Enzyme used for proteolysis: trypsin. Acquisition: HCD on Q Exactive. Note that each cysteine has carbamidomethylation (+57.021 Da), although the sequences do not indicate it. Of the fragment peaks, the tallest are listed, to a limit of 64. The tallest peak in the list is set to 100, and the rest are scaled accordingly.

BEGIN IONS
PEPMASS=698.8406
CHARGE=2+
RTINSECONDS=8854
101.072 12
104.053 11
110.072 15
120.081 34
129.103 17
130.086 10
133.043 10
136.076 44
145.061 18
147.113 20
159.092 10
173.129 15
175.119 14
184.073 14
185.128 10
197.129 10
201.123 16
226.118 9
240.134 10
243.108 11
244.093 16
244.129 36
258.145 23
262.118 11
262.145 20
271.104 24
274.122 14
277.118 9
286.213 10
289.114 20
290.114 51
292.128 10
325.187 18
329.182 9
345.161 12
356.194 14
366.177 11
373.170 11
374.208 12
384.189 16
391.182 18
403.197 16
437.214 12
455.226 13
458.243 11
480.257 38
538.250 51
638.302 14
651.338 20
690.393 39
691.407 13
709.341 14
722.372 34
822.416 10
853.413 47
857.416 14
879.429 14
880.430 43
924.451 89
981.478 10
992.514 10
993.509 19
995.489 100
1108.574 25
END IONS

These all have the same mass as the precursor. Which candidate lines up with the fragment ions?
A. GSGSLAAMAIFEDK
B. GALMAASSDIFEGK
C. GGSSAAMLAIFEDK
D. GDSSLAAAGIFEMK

Best fit: A

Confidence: 0.99
Marked peaks: imm(M) (104.053); imm(F) (120.081); y1-H2O (129.103); y1-NH3 (130.086); b2 (145.061); y1 (147.113); internal SL-CO (173.129); b3-H2O (184.073); internal LA (185.128); internal SL (201.123); internal GSL-H2O (240.134); y2-H2O (244.129); internal GSL (258.145); b4-H2O (271.104); internal AAM (274.122); internal FE (277.118); b4 (289.114); internal GSLA (329.182); internal AAMA (345.161); y3-H2O (373.170); b5-H2O (384.189); y3 (391.182); b6-H2O (455.226); y4 (538.250); y5 (651.338); y6 (722.372); y7 (853.413); y8 (924.451); y9 (995.489); y10 (1108.574)